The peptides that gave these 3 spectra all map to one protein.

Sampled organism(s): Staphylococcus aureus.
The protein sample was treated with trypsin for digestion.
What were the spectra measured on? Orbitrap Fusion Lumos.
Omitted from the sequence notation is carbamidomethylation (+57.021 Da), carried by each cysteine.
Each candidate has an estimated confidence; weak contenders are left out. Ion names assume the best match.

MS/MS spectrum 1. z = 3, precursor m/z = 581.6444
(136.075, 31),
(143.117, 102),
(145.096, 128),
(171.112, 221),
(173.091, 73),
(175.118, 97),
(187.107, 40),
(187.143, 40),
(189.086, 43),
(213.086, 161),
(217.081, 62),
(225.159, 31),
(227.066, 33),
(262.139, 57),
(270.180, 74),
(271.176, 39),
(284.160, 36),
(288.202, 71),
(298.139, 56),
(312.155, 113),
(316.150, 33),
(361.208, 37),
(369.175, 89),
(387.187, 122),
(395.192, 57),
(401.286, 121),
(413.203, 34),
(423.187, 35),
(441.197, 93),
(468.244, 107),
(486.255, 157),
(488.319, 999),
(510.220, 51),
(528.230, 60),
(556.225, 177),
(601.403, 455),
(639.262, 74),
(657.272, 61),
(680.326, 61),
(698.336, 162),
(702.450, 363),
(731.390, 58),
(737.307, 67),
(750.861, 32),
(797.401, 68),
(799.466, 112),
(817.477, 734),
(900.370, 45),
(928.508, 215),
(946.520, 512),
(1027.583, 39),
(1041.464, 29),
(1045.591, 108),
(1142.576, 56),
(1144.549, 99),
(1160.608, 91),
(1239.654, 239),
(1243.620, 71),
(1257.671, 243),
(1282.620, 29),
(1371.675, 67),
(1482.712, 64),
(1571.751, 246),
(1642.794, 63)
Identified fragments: a2 (143.117); b2 (171.112); y1 (175.118); int VS (187.107); int SE-CO (189.086); int PD (213.086); int SE (217.081); b3 (270.180); y2-NH3 (271.176); y2 (288.202); int VSE-H2O (298.139); int PDV (312.155); int VSE (316.150); int AVSE (387.187); y3 (401.286); int VSEP (413.203); int EPDV (441.197); b5-H2O (468.244); b5 (486.255); y4 (488.319); int PDVED (556.225); y5 (601.403); int PDVEDT (657.272); b7-H2O (680.326); b7 (698.336); y6 (702.450); b8 (797.401); y7-H2O (799.466); y7 (817.477); y8-H2O (928.508); y8 (946.520); y9-H2O (1027.583); b10 (1041.464); y9 (1045.591); y10 (1160.608); y11-H2O (1239.654); y11 (1257.671)
Interpretation: VAVSEPDVEDTISILR, 0.99

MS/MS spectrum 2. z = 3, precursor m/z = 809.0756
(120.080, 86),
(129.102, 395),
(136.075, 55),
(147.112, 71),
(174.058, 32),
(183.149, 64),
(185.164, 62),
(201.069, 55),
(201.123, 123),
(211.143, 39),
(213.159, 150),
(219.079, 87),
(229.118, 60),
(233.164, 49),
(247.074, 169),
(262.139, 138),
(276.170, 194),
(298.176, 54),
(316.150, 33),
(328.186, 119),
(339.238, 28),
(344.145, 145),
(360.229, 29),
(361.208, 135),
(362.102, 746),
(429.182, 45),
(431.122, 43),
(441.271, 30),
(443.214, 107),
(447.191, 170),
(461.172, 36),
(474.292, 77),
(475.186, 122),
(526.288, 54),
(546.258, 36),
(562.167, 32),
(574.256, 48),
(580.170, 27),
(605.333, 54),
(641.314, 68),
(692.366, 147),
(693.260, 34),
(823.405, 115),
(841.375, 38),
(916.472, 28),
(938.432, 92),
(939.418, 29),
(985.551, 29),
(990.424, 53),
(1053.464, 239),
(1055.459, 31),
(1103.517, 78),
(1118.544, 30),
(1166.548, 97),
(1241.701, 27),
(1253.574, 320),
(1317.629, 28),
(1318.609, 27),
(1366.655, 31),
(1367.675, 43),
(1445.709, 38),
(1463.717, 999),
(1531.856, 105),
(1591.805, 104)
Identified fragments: imm(F) (120.080); y1-H2O (129.102); y1 (147.112); int PL-CO (183.149); int IV-CO (185.164); int LS (201.123); int PL (211.143); int IV (213.159); a2 (219.079); int DI (229.118); b2 (247.074); y2 (262.139); int FK (276.170); int PLS (298.176); int SID (316.150); int DIV (328.186); int KPL (339.238); int DDI (344.145); int VLF (360.229); y3 (361.208); b3 (362.102); int DIVL (441.271); int DDIV (443.214); a4 (447.191); y4 (474.292); b4 (475.186); int PLSID (526.288); a5 (546.258); b5 (574.256); y5 (605.333); int PLSIDD (641.314); y6 (692.366); y7 (823.405); y8 (938.432); y9 (1053.464); y10 (1166.548); y11 (1253.574); y12 (1366.655); y13-H2O (1445.709); y13 (1463.717); y14 (1591.805)
Interpretation: MDDIVLFKPLSIDDMSMIVDK, 0.99

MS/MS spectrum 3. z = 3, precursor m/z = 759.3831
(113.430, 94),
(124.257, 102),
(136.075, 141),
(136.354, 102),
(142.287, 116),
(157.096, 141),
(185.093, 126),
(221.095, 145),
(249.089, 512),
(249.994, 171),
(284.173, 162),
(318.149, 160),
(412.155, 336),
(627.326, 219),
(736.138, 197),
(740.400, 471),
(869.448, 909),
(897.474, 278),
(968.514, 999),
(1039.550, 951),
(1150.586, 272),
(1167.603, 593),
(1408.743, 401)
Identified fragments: imm(Y) (136.075); b2-CH4SO (185.093); a2 (221.095); b2 (249.089); y2 (284.173); b3 (412.155); y5 (627.326); y6 (740.400); y7 (869.448); y16(2+) (897.474); y8 (968.514); y9 (1039.550); y10-NH3 (1150.586); y10 (1167.603); y12 (1408.743)
Interpretation: M(+15.99)TYAVQSALQQAVELSQQHK, 0.99

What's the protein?
Chaperone protein ClpB (clpB, Q99VB5).

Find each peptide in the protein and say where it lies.
MTYAVQSALQQAVELSQQHK (6-25), VAVSEPDVEDTISILR (335-350), MDDIVLFKPLSIDDMSMIVDK (763-783).

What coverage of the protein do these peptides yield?
Coverage 7% (57/869 residues).